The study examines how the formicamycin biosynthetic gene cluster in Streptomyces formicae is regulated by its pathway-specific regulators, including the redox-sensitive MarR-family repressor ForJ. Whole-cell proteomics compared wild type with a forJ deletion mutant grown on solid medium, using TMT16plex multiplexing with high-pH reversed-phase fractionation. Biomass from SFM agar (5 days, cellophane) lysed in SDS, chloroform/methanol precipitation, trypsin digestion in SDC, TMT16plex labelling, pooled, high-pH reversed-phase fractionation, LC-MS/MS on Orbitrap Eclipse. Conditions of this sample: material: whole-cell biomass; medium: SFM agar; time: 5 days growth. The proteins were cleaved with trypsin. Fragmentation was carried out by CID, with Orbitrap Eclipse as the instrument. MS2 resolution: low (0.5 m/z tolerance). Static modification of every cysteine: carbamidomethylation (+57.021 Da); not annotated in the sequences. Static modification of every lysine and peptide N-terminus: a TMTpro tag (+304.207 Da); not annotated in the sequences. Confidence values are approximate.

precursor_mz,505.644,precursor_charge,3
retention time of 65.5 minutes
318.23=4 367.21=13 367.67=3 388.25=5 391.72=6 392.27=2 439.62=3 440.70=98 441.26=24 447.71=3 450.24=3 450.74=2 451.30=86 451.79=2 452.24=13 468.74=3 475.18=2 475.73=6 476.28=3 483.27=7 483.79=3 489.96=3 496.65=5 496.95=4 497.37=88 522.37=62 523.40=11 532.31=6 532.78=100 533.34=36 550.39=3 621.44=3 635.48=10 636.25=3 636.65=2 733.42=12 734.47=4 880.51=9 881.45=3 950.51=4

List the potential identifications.
GTQAAFLAK 99%

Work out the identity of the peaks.
318.23 -> y3++; 367.21 -> b5++; 391.72 -> y4++; 440.70 -> b6++; 451.30 -> y1; 497.37 -> b7++; 522.37 -> y2; 523.40 -> y2 M+1; 532.78 -> b8++; 635.48 -> y3; 733.42 -> b5; 734.47 -> b5 M+1; 880.51 -> b6; 881.45 -> b6 M+1

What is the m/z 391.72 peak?
m/z 391.72 is identified as y4++, representing the last 4 residues (FLAK), charge 2+.

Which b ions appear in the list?
b5, b6, b7 and b8.

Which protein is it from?
Adenylate kinase (adk, A0ABY3WJ06), residues 14 to 22.

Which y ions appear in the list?
y1, y2, y3 and y4.